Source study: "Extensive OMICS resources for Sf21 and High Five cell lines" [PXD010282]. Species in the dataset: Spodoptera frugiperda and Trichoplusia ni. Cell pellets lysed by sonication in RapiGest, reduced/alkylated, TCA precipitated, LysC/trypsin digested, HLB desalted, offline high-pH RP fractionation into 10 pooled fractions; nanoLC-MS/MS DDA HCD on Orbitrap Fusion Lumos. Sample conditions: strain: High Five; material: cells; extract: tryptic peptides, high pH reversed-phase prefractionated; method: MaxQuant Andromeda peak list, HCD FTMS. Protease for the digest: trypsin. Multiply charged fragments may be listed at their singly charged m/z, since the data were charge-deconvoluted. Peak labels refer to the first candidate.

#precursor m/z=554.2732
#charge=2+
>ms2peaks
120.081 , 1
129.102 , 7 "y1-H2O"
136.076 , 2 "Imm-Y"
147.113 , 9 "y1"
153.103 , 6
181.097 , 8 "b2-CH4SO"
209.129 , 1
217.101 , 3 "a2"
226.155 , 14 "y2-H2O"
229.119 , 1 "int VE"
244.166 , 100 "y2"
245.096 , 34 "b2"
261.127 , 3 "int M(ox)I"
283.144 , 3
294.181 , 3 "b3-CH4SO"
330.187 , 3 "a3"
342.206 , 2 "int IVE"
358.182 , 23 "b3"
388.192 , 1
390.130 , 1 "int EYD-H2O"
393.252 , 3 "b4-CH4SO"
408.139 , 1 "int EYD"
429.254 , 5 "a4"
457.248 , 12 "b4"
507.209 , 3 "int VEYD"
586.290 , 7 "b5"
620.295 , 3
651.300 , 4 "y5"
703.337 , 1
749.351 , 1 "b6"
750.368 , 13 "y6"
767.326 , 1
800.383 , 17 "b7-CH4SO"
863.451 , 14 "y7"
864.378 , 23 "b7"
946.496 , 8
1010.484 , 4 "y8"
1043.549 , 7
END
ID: PM(ox)IVEYDPK [firm, 98%]
Error: +0.0 ppm
Share of listed intensity explained: 91%
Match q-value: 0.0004